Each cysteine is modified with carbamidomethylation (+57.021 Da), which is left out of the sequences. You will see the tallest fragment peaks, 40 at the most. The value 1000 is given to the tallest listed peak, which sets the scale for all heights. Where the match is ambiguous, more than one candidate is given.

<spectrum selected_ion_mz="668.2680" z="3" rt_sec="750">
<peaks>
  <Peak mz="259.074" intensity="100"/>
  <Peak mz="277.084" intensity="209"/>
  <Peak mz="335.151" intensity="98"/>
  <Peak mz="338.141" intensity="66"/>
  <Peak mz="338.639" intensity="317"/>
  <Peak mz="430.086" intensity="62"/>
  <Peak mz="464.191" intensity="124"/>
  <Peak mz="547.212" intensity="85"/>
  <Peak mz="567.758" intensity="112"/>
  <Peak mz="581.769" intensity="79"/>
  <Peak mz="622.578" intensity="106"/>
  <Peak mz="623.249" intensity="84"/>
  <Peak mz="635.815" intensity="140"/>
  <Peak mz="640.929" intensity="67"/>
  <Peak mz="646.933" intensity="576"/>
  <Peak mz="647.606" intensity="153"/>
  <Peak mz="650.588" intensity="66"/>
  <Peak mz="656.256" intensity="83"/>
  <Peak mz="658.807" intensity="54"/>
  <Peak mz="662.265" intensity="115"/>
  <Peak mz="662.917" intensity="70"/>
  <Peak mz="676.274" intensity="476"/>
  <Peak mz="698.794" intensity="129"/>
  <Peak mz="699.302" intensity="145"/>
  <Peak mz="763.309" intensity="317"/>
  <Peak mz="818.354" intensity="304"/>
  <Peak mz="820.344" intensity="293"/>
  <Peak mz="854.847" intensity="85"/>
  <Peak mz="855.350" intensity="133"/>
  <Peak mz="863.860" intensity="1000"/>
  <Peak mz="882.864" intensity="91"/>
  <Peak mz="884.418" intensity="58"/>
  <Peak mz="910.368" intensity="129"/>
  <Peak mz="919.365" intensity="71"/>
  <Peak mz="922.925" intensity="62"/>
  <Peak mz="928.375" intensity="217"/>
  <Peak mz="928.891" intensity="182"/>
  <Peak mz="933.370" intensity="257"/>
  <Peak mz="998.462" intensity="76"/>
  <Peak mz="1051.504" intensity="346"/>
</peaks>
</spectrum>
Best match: M(ox)ESNENRTDFSPDECR 99%
Modifications: oxidation on M1
Formula: C77H119N25O34S2
Matched intensity: 65%
Cleavages seen: 9 of 15
Species: Myxococcus xanthus
Observed mass: 2001.782 Da
Stretches of unproven order: N4-E5, N6-D9, P12-D13, C15-R16
Peak labels: {"b2-H2O": 259.07, "b2": 277.08, "y2": 335.15, "y5++": 338.64, "y3": 464.19, "b9++": 547.21, "parent-CH4SO+++": 646.93, "parent-H2O+++": 662.27, "y5": 676.27, "y11++": 698.79, "y11++ isotope": 699.30, "y6": 763.31, "y13++": 820.34, "y14-H2O++": 854.85, "y14-NH3++": 855.35, "y14++": 863.86, "y7": 910.37, "y15-H2O++": 919.37, "y15++": 928.38}

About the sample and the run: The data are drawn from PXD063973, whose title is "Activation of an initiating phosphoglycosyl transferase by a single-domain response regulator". This sample is of Myxococcus xanthus DK 1622 origin. Sample details: strain: DK1622 background; material: cells. The digestion used trypsin. Mass spectrometer: Orbitrap Exploris 480. Fragmentation method: HCD.